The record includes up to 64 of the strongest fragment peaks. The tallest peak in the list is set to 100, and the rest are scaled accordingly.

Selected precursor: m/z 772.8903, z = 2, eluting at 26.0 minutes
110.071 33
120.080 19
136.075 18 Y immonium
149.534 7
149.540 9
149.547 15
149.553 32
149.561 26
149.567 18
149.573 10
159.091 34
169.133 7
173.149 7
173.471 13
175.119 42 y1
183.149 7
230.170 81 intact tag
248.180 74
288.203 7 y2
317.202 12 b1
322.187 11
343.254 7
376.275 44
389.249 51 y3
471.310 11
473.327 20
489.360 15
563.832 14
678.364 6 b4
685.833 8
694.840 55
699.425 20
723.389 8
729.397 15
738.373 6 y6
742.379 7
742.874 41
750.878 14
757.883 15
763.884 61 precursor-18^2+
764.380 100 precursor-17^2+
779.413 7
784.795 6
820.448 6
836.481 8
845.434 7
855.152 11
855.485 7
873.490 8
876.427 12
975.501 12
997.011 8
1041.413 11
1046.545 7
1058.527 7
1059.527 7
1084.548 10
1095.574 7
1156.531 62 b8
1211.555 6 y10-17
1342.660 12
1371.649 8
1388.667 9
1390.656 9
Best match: [+229.1629]-SPLEEYADTLR with a sodium ion in place of a proton (+21.982 Da); the site is not settled
Probability: 0.90
From protein: Small ribosomal subunit protein uS5 (CTHT_0047910, G0SAV4); Taxon: Chaetomium thermophilum; Neutral mass: 1543.766 Da

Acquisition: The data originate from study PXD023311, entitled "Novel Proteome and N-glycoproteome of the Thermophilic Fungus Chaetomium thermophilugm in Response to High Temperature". Species: Thermochaetoides thermophila. Experimental condition: strain: CGMCC 3.17990; material: mycelium; medium: CCM medium; time: 3 days growth; temperature: 30, 50 and 55 °C mixed in one TMT set; fraction: 9. Protease used: trypsin. The fragmentation method was HCD, and the measurements were made on Q Exactive Plus.